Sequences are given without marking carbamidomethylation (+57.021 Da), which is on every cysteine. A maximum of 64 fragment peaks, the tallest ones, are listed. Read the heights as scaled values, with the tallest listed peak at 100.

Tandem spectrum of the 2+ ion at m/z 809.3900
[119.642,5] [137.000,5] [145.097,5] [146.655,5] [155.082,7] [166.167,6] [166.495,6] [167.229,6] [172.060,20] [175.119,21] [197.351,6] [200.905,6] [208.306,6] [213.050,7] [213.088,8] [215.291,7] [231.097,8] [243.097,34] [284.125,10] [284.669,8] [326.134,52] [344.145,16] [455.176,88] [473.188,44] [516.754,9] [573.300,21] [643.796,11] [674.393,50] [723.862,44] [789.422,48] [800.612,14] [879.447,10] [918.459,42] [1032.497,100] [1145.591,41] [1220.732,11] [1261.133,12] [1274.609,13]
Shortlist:
1) [+42.0106]-EATELNEDGSQVKR	0.99
Modifications: acetylation on the N-terminus | Chemical formula: C65H108N20O28 | Share of listed intensity explained: 79% | Protein match: RCC1 domain-containing protein 1 (RCCD1, A6NED2) | Residues: 259-272 | Species: Homo sapiens | Observed mass: 1616.765 Da | Residues whose order the peaks leave open: G9-K13
Peak identities:
[119.642,5] [?] [137.000,5] [?] [145.097,5] [?] [146.655,5] [?] [155.082,7] [?] [166.167,6] [?] [166.495,6] [?] [167.229,6] [?] [172.060,20] [b1] [175.119,21] [y1] [197.351,6] [?] [200.905,6] [?] [208.306,6] [?] [213.050,7] [?] [213.088,8] [internal TE-18] [215.291,7] [?] [231.097,8] [internal TE] [243.097,34] [b2] [284.125,10] [?] [284.669,8] [?] [326.134,52] [b3-18] [344.145,16] [b3] [455.176,88] [b4-18] [473.188,44] [b4] [516.754,9] [y9(2+)] [573.300,21] [y10(2+)] [643.796,11] [?] [674.393,50] [y6] [723.862,44] [y13(2+)] [789.422,48] [y7] [800.612,14] [?] [879.447,10] [?] [918.459,42] [y8] [1032.497,100] [y9] [1145.591,41] [y10] [1220.732,11] [?] [1261.133,12] [?] [1274.609,13] [?]

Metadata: Source species: Homo sapiens. Enzymatic digestion was performed using trypsin. MS/MS fragmentation: HCD.